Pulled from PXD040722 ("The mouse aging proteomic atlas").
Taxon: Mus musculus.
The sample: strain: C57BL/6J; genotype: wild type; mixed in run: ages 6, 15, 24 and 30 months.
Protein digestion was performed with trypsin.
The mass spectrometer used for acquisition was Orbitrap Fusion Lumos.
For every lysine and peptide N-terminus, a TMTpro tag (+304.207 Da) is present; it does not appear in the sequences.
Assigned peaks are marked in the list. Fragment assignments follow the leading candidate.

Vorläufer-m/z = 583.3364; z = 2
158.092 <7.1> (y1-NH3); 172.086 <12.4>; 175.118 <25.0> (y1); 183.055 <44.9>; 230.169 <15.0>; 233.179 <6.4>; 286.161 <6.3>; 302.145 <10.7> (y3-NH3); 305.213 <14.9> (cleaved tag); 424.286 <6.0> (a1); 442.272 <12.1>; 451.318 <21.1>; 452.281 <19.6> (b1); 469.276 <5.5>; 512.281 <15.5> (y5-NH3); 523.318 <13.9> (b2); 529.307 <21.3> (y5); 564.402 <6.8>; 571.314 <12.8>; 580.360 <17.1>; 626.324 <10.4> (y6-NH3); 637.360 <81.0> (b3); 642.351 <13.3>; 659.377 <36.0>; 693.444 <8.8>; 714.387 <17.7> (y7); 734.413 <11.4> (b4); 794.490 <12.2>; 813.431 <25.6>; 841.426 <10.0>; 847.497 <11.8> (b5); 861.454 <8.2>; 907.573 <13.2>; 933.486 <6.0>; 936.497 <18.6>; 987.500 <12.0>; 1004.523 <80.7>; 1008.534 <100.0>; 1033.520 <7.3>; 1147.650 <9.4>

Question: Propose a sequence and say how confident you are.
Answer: FANPLSGR - 0.99

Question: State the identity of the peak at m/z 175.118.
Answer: The peak at m/z 175.118 is assigned to y1, which represents the last residue (R), charge 1+.

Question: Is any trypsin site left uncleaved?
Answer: No, none.

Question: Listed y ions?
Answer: y1, y5 and y7.

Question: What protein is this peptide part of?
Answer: Myozenin-2 (Myoz2, Q9JJW5), residues 222 to 229.